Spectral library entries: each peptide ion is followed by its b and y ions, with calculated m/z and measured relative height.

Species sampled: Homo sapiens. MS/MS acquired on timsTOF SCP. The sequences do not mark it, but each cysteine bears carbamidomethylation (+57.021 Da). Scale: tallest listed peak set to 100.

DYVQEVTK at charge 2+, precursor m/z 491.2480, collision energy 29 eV
248.160 100 y2
279.098 99 b2
347.229 70 y3
476.271 85 y4
604.330 95 y5
703.398 81 y6

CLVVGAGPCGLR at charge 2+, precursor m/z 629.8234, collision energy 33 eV
274.122 50 b2
373.190 63 b3
602.308 44 y5
657.339 14 b7
659.329 52 y6
787.388 100 y8
886.456 15 y9
985.525 53 y10

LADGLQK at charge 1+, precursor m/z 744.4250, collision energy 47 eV
275.171 67 y2
357.177 65 b4
388.255 89 y3
445.277 100 y4
470.261 25 b5
560.304 47 y5
598.320 51 b6
631.341 44 y6

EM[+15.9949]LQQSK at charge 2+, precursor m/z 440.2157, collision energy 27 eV
234.145 49 y2
277.085 38 b2
362.203 41 y3
490.262 87 y4
603.346 100 y5
646.286 35 b5
733.319 12 b6
750.381 37 y6

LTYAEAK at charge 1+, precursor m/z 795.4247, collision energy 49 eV
218.150 75 y2
347.193 75 y3
378.202 58 b3
418.230 93 y4
449.239 100 b4
578.282 63 b5
581.293 62 y5
649.319 38 b6
682.341 91 y6

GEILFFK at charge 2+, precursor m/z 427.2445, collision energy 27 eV
294.181 100 y2
413.239 39 b4
441.250 65 y3
554.334 83 y4
560.308 49 b5
667.418 82 y5

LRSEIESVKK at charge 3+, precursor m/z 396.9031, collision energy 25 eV
357.224 100 b3
461.308 98 y4
486.267 43 b4
538.309 83 y9^2+
590.351 56 y5
599.351 49 b5

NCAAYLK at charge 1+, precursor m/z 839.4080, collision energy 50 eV
275.081 33 b2
346.118 35 b3
417.155 48 b4
423.260 27 y3
494.297 28 y4
565.334 36 y5
580.218 100 b5
693.302 26 b6
725.365 21 y6

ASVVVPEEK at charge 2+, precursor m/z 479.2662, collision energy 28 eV
258.145 12 b3
276.155 20 y2
357.213 14 b4
405.198 13 y3
502.251 100 y4
601.319 45 y5
700.388 24 y6
799.456 15 y7
886.488 6 y8

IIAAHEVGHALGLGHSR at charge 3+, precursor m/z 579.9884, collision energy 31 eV
285.161 88 y5^2+
456.231 59 y4
500.272 58 b10^2+
506.309 80 b5
556.814 39 b11^2+
569.315 27 y5
626.337 83 y6
685.358 45 y13^2+
720.876 94 y14^2+
739.421 66 y7
756.395 71 y15^2+
810.458 45 y8
812.937 100 y16^2+
999.537 42 b10
1103.607 18 y11